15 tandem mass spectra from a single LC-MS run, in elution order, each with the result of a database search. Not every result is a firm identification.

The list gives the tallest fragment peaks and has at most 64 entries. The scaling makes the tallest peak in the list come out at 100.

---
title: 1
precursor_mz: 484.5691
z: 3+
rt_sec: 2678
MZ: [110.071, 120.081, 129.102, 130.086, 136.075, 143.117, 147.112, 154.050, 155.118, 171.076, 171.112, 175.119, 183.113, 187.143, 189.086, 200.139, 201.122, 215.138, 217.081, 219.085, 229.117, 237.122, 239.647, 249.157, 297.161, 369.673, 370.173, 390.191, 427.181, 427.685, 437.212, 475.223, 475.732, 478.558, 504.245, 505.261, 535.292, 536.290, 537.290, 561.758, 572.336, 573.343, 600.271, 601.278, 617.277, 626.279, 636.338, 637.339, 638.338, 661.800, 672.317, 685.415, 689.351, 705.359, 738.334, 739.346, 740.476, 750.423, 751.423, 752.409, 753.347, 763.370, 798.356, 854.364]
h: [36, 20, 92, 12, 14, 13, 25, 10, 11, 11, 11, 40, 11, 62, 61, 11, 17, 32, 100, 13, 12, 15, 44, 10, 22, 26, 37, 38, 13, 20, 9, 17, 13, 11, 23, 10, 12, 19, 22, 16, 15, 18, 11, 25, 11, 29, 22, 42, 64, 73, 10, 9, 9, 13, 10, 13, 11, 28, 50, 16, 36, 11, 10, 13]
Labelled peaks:
175.119: y1
239.647: y3 2+
297.161: y4 2+
390.191: y6 2+
504.245: y8 2+
561.758: y9 2+
626.279: y10 2+
661.800: y11 2+
200.139: b2
672.317: b6
617.277: y10-H2O 2+
183.113: b2-NH3
427.181: b4-NH3
478.558: precursor-NH3 3+
120.081: immonium F
Match: KAEDLDADDFRR as its M+1 isotope (high, 99%)
Cleavages seen: 8 of 11
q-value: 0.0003

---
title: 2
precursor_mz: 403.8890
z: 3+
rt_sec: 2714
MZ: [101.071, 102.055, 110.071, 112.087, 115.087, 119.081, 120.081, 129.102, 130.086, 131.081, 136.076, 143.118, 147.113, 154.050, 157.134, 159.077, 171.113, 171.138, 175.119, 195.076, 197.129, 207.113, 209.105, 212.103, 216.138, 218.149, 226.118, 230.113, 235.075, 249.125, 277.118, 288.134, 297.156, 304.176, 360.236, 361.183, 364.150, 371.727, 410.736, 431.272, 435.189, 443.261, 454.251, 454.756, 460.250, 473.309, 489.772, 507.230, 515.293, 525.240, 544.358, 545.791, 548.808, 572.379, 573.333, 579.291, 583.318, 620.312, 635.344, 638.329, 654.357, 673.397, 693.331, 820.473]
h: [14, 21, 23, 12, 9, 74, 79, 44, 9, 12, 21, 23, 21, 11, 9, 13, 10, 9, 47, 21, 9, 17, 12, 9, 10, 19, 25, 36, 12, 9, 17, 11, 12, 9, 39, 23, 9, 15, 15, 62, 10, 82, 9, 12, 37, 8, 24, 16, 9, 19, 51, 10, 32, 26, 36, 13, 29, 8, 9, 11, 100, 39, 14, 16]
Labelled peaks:
175.119: y1
360.236: y3
431.272: y4
216.138: y4 2+
544.358: y5
673.397: y6
820.473: y7
410.736: y7 2+
454.251: y8 2+
489.772: y9 2+
230.113: b2
212.103: b2-H2O
364.150: int SFE
435.189: int ASFE
101.071: immonium Q
102.055: immonium E
112.087: immonium R-NH3
120.081: immonium F
454.756: y8 2+ isotope
Match: TQASFELAGKR as its M+2 isotope (high, 99%)
Cleavages seen: 8 of 10
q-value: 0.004

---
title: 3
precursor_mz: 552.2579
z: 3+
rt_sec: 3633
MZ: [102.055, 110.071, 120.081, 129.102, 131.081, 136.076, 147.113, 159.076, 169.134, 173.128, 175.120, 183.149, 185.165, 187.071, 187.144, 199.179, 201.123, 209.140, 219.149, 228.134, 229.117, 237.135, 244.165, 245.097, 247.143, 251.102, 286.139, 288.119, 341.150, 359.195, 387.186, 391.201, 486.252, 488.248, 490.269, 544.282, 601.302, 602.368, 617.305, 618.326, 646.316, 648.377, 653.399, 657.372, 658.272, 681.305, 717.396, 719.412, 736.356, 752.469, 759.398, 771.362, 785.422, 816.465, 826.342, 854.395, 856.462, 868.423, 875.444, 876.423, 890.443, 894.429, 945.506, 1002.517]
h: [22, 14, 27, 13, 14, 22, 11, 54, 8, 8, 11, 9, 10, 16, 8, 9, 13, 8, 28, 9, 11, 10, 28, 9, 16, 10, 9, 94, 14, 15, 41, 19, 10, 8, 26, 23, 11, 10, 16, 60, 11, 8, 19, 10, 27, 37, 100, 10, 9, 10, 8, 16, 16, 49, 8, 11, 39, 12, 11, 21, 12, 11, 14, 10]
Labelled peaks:
175.120: y1
681.305: y5
341.150: y5 2+
658.272: b6
771.362: b7
617.305: y5-CH4SO
854.395: b8-H2O
102.055: immonium E
120.081: immonium F
Match: ARGEDELTTPDFM(+15.99)R as its M+1 isotope (low, 45%); or none of these (low, 55%)

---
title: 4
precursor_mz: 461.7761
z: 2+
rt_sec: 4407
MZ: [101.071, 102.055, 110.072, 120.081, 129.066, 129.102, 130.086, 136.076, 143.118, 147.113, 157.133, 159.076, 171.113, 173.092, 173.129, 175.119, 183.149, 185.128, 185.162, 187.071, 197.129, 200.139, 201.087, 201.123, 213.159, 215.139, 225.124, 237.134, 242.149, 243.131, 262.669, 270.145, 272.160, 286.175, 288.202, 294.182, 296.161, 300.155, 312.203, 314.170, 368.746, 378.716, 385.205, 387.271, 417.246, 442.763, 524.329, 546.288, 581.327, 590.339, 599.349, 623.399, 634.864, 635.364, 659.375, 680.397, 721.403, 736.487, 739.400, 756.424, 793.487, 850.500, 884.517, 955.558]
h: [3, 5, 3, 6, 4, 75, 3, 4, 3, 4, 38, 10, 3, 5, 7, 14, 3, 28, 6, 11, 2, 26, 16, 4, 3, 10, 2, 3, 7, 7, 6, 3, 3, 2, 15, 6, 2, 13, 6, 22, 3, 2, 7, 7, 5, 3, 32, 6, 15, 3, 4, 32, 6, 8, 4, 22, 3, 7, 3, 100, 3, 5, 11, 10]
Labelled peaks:
147.113: y1
294.182: y2
581.327: y5
680.397: y6
793.487: y7
850.500: y8
129.066: b2
242.149: b3
129.102: y1-H2O
130.086: y1-NH3
417.246: y8-NH3 2+
101.071: a2
120.081: immonium F
Match: AGIVSTVFK as its M+1 isotope (fairly high, 90%)
Cleavages seen: 6 of 8
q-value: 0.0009

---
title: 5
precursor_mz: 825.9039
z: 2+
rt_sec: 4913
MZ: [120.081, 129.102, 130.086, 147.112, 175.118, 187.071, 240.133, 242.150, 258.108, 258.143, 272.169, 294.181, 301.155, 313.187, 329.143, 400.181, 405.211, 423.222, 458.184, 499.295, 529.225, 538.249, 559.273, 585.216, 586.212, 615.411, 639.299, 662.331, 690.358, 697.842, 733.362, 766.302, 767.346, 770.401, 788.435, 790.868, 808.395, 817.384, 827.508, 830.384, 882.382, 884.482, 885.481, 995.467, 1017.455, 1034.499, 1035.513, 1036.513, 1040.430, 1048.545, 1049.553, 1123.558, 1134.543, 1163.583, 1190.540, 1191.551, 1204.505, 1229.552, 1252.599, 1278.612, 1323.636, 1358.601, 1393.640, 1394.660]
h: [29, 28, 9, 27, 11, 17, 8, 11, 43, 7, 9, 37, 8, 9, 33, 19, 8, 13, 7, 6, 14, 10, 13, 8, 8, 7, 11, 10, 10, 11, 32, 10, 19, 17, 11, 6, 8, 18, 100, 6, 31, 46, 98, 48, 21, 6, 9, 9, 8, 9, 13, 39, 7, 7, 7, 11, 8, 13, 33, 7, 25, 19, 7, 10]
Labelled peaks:
175.118: y1
884.482: y8
258.143: b3
770.401: y7-NH3
240.133: b3-H2O
585.216: b6-NH3
885.481: y8 isotope
Match: SGIDDNYPPDTVLSR as its M+2 isotope (low, 50%); or EGAGTVTSVGPGVEDFK as its M+1 isotope (very low, 15%); or none of these (very low, 35%)

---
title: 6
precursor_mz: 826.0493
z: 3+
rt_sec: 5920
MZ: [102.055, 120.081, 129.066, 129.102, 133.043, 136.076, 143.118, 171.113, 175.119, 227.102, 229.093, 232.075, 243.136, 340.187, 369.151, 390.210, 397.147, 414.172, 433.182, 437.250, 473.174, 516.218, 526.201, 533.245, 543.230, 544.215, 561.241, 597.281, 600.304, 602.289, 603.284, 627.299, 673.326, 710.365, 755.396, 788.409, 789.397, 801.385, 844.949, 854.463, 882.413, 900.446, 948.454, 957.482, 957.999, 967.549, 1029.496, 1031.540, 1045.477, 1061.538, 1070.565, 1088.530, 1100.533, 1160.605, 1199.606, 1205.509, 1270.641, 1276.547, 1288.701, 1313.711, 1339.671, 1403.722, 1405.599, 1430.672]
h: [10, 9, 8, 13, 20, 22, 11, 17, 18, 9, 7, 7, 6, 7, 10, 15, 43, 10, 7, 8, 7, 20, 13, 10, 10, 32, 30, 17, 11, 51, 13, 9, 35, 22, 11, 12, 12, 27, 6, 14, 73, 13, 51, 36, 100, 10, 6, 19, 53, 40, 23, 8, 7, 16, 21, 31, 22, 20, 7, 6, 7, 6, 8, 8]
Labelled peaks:
175.119: y1
437.250: y3
597.281: y4
710.365: y5
882.413: y7
1045.477: y8
1205.509: y9
1276.547: y10
1405.599: y11
171.113: b2
957.482: b9
1070.565: b10
1199.606: b11
600.304: b11 2+
1270.641: b12
1430.672: b13
143.118: a2
102.055: immonium E
120.081: immonium F
133.043: immonium C(cam)
136.076: immonium Y
Match: VAEAFRDPALEAC(+57.02)YGDLC(+57.02)YVR as its M+1 isotope (high, 99%)
Cleavages seen: 11 of 20
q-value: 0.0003
From protein: Beta-glycosyltransferase (RL0811, Q7WYS0)
Residues: 102-122

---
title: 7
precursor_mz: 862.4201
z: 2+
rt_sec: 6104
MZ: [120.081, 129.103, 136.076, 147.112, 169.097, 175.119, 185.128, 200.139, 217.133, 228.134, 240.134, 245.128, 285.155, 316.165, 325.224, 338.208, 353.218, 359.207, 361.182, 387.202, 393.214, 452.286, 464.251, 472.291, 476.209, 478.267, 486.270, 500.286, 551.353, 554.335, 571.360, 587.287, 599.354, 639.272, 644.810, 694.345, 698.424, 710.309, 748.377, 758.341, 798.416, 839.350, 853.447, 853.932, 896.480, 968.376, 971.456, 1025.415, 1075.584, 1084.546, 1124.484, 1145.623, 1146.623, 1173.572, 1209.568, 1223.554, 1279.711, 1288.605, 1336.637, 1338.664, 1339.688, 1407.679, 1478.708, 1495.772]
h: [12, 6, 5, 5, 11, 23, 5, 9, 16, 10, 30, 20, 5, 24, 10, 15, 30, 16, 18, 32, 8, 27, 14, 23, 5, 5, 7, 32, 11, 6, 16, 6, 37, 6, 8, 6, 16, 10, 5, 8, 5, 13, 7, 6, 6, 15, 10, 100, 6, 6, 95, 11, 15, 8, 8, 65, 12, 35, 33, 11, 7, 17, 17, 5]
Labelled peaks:
175.119: y1
361.182: y3
476.209: y4
639.272: y5
710.309: y6
839.350: y7
1025.415: y9
1124.484: y10
1223.554: y11
1336.637: y12
1407.679: y13
1478.708: y14
245.128: b2
316.165: b3
387.202: b4
500.286: b5
599.354: b6
698.424: b7
217.133: a2
359.207: a4
472.291: a5
571.360: a6
169.097: int PA
185.128: int AL
240.134: int PAA
353.218: int PAAL
452.286: int PAALV
551.353: int PAALVV
120.081: immonium F
136.076: immonium Y
Match: FPAALVVGEEAYDADR as its M+1 isotope (high, 99%)
Cleavages seen: 12 of 15
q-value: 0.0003

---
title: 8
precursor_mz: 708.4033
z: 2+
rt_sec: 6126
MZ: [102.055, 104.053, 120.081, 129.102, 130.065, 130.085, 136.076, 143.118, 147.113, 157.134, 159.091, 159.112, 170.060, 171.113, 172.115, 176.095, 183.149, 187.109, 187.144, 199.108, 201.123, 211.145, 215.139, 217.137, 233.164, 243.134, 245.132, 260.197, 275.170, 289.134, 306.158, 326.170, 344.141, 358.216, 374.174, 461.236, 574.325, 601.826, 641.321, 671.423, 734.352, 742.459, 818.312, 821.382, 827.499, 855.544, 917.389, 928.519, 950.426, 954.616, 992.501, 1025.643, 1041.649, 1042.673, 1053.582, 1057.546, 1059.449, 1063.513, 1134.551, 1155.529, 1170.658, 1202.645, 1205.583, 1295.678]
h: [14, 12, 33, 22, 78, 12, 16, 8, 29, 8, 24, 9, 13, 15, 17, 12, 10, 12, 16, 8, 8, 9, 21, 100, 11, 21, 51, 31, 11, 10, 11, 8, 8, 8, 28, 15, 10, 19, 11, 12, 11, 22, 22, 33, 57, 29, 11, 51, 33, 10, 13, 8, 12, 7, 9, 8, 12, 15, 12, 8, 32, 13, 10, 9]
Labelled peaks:
147.113: y1
260.197: y2
827.499: y8
245.132: b2
374.174: b3
129.102: y1-H2O
130.085: y1-NH3
217.137: a2
102.055: immonium E
104.053: immonium M
Match: MIELTPSQIAALK as its M+1 isotope (medium, 75%); or none of these (very low, 25%)

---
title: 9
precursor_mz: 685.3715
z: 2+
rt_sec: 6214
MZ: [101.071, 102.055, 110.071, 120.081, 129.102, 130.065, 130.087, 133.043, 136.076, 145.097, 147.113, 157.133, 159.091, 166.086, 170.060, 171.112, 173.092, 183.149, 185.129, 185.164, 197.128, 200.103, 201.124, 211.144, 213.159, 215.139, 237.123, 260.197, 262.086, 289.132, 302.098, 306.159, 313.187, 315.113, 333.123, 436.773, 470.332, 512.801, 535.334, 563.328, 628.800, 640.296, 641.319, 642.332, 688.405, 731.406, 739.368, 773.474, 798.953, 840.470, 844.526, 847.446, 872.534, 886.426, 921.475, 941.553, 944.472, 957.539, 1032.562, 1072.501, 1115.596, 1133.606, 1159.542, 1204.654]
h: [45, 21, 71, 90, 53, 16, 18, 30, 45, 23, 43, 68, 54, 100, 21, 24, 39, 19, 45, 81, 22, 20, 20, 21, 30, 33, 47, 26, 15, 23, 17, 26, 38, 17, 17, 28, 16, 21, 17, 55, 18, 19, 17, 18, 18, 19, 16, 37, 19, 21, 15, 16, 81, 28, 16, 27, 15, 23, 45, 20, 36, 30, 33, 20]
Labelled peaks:
166.086: y1
237.123: y2
944.472: y8
185.129: b2
313.187: b3
563.328: b5
773.474: b7
872.534: b8
436.773: b8 2+
1032.562: b9
1133.606: b10
1204.654: b11
1115.596: b10-H2O
157.133: a2
535.334: a5
315.113: int C(+57.02)TA-H2O
333.123: int C(+57.02)TA
642.332: int PLVC(+57.02)TA
101.071: immonium Q
110.071: immonium H
120.081: immonium F
133.043: immonium C(cam)
Match: AIQLHPLVC(+57.02)TAF (high, 99%)
Precursor mass error: +4.4 ppm
Cleavages seen: 9 of 11
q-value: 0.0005
Cleavage: one end was not made by the enzyme

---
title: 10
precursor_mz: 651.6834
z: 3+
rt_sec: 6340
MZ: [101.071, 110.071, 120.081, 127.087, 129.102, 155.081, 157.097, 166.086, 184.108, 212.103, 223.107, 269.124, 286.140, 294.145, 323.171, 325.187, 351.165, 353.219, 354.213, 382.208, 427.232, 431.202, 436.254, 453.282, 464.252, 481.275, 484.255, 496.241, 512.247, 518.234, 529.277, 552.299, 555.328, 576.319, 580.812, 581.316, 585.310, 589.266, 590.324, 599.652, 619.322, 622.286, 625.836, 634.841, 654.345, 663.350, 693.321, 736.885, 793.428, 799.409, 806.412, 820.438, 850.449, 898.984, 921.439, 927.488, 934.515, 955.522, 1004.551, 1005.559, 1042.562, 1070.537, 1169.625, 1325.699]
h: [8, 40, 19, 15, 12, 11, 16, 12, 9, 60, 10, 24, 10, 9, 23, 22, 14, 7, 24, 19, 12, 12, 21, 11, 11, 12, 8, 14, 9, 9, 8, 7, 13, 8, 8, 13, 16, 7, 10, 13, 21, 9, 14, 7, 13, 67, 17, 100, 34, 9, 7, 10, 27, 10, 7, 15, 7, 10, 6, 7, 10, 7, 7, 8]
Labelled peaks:
166.086: y1
223.107: y2
294.145: y3
431.202: y4
518.234: y5
589.266: y6
799.409: y8
955.522: y9
1070.537: y10
585.310: y11 2+
634.841: y12 2+
1325.699: y13
663.350: y13 2+
736.885: y14 2+
793.428: y15 2+
850.449: y16 2+
898.984: y17 2+
599.652: y17 3+
927.488: y18 2+
157.097: b2
481.275: b5
625.836: y12-H2O 2+
654.345: y13-H2O 2+
351.165: b4-NH3
464.252: b5-NH3
129.102: a2
453.282: a5
127.087: int GP-CO
155.081: int GP
184.108: int PN-CO
212.103: int PN
269.124: int GPN
325.187: int PNL
382.208: int GPNL
529.277: int PNLFG
110.071: immonium H
120.081: immonium F
Match: VGPNLFGVVDRPIASHAGF (high, 99%)
Precursor mass error: +0.8 ppm
Cleavages seen: 17 of 18
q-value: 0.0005
Cleavage: one end was not made by the enzyme

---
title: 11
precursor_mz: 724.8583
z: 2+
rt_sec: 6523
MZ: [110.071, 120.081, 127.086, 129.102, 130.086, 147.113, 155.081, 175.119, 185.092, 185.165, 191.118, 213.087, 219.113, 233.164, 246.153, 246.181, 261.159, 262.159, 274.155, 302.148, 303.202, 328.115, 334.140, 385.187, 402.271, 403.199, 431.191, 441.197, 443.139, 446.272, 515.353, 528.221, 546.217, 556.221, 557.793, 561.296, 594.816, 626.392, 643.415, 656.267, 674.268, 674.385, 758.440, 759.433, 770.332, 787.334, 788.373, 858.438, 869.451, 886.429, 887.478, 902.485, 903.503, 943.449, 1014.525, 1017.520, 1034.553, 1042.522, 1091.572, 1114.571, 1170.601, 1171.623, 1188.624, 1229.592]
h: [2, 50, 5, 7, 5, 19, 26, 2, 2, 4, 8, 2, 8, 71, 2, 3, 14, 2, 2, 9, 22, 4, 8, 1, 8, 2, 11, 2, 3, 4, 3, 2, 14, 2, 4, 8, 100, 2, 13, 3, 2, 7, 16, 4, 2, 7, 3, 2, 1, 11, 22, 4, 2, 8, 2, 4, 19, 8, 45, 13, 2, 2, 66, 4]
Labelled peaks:
175.119: y1
246.153: y2
446.272: y4
561.296: y5
674.385: y6
902.485: y8
1017.520: y9
1114.571: y10
557.793: y10 2+
1229.592: y11
219.113: b2
334.140: b3
431.191: b4
546.217: b5
191.118: a2
403.199: a4
328.115: int DPD
441.197: int PDDL
443.139: int DPDD
120.081: immonium F
Match: FADPDDLIDTVAR as its M+1 isotope (high, 99%)
Cleavages seen: 9 of 12
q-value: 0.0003

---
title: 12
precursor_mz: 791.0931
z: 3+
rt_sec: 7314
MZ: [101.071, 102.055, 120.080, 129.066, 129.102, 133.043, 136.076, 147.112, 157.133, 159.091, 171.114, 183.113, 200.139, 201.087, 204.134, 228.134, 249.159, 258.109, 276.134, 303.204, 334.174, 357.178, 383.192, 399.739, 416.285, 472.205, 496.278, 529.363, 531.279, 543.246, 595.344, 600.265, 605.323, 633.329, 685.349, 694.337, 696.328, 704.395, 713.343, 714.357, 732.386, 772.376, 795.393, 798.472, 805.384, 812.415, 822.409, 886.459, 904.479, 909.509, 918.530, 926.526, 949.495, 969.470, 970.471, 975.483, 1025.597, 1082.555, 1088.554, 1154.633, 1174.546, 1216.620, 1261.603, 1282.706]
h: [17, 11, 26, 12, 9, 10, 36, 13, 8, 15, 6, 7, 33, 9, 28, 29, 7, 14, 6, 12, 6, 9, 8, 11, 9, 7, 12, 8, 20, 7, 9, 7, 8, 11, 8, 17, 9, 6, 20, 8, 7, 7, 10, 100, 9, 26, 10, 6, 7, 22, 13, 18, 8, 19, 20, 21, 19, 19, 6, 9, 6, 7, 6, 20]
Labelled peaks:
147.112: y1
204.134: y2
303.204: y3
416.285: y4
529.363: y5
798.472: y8
399.739: y8 2+
926.526: y9
1025.597: y10
1154.633: y11
1282.706: y13
228.134: b2
472.205: b4
543.246: b5
600.265: b6
713.343: b7
812.415: b8
975.483: b9
1088.554: b10
1216.620: b12
129.102: y1-H2O
909.509: y9-NH3
633.329: y13-NH3 2+
696.328: b7-NH3
795.393: b8-NH3
200.139: a2
685.349: a7
129.066: int AG
171.114: int GI
201.087: int EA
258.109: int EAG
334.174: int YIG
357.178: int EVQ
383.192: int PGDI
496.278: int PGDIL
595.344: int PGDILV
101.071: immonium Q
102.055: immonium E
136.076: immonium Y
Match: NLDEAGIVYIGAEVQPGDILVGK as its M+1 isotope (high, 99%)
Cleavages seen: 17 of 22
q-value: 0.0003

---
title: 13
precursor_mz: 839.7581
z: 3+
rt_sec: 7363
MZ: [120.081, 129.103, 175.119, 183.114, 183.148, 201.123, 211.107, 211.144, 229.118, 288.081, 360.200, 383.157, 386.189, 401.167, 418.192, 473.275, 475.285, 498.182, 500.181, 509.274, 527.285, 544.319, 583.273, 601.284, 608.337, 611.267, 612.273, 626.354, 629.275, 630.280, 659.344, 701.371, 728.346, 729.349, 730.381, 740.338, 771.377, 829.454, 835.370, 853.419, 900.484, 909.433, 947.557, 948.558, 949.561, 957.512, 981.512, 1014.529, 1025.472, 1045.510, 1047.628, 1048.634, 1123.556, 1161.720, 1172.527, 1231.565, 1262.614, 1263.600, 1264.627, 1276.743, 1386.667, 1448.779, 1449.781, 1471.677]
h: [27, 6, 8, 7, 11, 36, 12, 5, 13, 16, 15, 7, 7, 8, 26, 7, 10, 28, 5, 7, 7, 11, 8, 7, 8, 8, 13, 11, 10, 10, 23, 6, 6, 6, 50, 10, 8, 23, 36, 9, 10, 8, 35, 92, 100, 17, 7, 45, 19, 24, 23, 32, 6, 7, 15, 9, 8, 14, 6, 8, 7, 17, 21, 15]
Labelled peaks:
175.119: y1
360.200: y3
473.275: y4
544.319: y5
659.344: y6
730.381: y7
829.454: y8
900.484: y9
957.512: y10
1014.529: y11
527.285: b6
626.354: b7
509.274: b6-H2O
608.337: b7-H2O
120.081: immonium F
Match: GSAPTLVFDEIDTGVGGAVADAIGQR as its M+1 isotope (fairly high, 90%)
Cleavages seen: 12 of 25
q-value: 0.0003

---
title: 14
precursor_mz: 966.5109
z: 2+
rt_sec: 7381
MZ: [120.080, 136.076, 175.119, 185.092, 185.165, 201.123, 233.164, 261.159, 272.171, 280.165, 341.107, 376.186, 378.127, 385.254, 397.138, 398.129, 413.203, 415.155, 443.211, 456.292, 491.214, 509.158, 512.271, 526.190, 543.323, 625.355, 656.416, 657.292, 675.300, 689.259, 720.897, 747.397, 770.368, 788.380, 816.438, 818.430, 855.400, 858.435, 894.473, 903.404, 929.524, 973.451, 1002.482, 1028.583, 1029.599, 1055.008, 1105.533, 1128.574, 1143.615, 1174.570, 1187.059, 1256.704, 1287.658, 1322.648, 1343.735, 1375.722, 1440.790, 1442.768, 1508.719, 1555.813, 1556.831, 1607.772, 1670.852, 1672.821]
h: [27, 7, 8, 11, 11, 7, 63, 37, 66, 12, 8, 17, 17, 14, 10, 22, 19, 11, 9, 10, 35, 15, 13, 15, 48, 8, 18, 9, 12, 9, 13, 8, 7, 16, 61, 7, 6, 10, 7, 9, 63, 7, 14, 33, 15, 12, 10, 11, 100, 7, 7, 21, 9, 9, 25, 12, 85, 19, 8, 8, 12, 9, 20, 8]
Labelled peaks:
175.119: y1
272.171: y2
385.254: y3
456.292: y4
543.323: y5
656.416: y6
816.438: y7
929.524: y8
1028.583: y9
1143.615: y10
1256.704: y11
1343.735: y12
1440.790: y13
720.897: y13 2+
1555.813: y14
1670.852: y15
261.159: b2
376.186: b3
491.214: b4
675.300: b6
788.380: b7
903.404: b8
1002.482: b9
657.292: b6-H2O
770.368: b7-H2O
233.164: a2
185.092: int PS
201.123: int SI
378.127: int FDD
413.203: int DPSI
512.271: int PSIDV
625.355: int PSIDVI
120.080: immonium F
Match: LFDDPSIDVIC(+57.02)ISAIPR as its M+1 isotope (fairly high, 90%)
Cleavages seen: 15 of 16
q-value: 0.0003

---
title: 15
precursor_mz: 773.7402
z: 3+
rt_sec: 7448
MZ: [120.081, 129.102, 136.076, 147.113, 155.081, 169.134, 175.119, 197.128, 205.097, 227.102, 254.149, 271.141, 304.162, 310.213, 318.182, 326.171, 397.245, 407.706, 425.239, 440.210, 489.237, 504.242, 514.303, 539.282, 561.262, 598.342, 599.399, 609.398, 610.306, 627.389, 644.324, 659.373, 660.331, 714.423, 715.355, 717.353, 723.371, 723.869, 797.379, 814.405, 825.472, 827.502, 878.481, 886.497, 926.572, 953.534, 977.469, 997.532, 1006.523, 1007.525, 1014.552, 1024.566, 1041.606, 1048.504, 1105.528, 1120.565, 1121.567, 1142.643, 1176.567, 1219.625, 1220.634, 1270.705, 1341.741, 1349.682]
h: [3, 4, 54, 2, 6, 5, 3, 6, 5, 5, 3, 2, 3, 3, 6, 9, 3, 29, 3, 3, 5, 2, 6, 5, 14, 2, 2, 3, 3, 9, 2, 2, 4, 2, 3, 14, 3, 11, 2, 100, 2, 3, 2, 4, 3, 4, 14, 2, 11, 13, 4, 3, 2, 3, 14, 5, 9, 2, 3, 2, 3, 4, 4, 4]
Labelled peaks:
175.119: y1
304.162: y2
504.242: y4
561.262: y5
660.331: y6
717.353: y7
814.405: y8
407.706: y8 2+
977.469: y9
489.237: y9 2+
1048.504: y10
1105.528: y11
1176.567: y12
205.097: b2
318.182: b3
514.303: b5
627.389: b6
714.423: b7
827.502: b8
926.572: b9
1041.606: b10
1142.643: b11
1270.705: b13
1341.741: b14
797.379: y8-NH3
155.081: int PG
169.134: int PV-CO
197.128: int PV
254.149: int PGV
310.213: int LPV
397.245: int PVIS
609.398: int PVISLV
120.081: immonium F
136.076: immonium Y
Match: FGLPVISLVDTAGAYPGVGAEER as its M+1 isotope (high, 99%)
Cleavages seen: 19 of 22
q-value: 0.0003

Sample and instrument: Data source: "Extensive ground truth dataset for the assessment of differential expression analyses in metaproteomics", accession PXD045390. Protease for the digest: trypsin. The spectra come from Orbitrap Exploris 480, and fragmentation was by HCD.